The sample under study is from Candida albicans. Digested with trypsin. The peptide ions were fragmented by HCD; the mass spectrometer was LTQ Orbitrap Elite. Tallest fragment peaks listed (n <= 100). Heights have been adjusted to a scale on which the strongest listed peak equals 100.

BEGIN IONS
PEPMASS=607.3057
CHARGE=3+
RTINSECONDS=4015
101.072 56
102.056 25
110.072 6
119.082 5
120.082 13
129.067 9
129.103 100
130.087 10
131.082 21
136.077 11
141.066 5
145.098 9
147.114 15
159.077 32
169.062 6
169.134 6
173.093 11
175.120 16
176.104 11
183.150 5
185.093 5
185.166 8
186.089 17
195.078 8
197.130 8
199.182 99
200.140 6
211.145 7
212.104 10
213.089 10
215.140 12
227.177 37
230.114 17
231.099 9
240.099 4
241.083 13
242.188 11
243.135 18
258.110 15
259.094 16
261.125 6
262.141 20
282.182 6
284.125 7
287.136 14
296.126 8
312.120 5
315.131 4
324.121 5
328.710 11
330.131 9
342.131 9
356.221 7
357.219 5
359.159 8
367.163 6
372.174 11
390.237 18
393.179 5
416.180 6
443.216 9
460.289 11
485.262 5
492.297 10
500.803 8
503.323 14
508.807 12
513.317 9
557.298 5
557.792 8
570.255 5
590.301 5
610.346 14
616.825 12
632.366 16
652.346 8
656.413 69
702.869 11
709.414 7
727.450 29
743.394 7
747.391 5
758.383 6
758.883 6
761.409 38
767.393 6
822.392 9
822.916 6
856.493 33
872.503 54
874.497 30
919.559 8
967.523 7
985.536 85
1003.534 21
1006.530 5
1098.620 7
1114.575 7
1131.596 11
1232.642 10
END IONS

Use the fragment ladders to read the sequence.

For precursor m/z 607.3057 and charge 3+: neutral mass 1818.895 Da.

y series, read from the C-terminus, beginning at water plus a proton (19.018):
y1 147.114: +128.096 = K
y2 262.141: +115.027 = D
y3 390.237: +128.096 = K
y4 503.323: +113.086 = L/I
y5 632.366: +129.043 = E
y6 761.409: +129.043 = E
y7 874.497: +113.088 = L/I
y8 1003.534: +129.037 = E
y9 1131.596: +128.062 = Q
y10 1232.642: +101.046 = T
MH+ - last y ion: 587.26 = residues left unassigned

Reading the b ions from the N-terminus, with a proton (1.007) as the start:
b2 159.077: +158.070 = tentatively A + S, or G + T, order unknown
b3 287.136: +128.059 = Q
b4 416.180: +129.044 = E

The complement of y 1232.642 lies 172.09 from b 416.180: tentatively A + T, order unknown

From these steps alone: <158.070>QE<172.09>TQELEELKDK. L stands for leucine or isoleucine, which have the same mass.

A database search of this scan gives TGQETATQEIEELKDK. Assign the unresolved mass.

TG weighs 158.069, for the gap of 158.070.
TA weighs 172.085, for the gap of 172.09.
Calculated mass 1818.885 Da; observed 1818.895 Da.

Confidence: high
Assigned peaks: 101.072 [imm(Q)] | 102.056 [imm(E)] | 129.103 [y1-H2O] | 130.087 [y1-NH3] | 131.082 [a2] | 141.066 [b2-H2O] | 147.114 [y1] | 159.077 [b2] | 262.141 [y2] | 287.136 [b3] | 315.131 [int GQE] | 359.159 [int QET] | 390.237 [y3] | 416.180 [b4] | 503.323 [y4] | 557.298 [y9-H2O(2+)] | 557.792 [y9-NH3(2+)] | 570.255 [b6-H2O] | 616.825 [y10(2+)] | 632.366 [y5] | 652.346 [y11(2+)] | 702.869 [y12(2+)] | 743.394 [y6-H2O] | 758.383 [y13-H2O(2+)] | 758.883 [y13-NH3(2+)] | 761.409 [y6] | 767.393 [y13(2+)] | 874.497 [y7] | 1003.534 [y8] | 1114.575 [y9-NH3] | 1131.596 [y9] | 1232.642 [y10]
Apparently also in the isolation window: IIEEAPVTIAR (2+, m/z 606.36): 175.120 [y1] | 227.177 [b2] | 356.221 [b3] | 460.289 [y4] | 485.262 [b4] | 656.413 [y6] | 727.450 [y7] | 856.493 [y8] | 985.536 [y9] | 1098.620 [y10]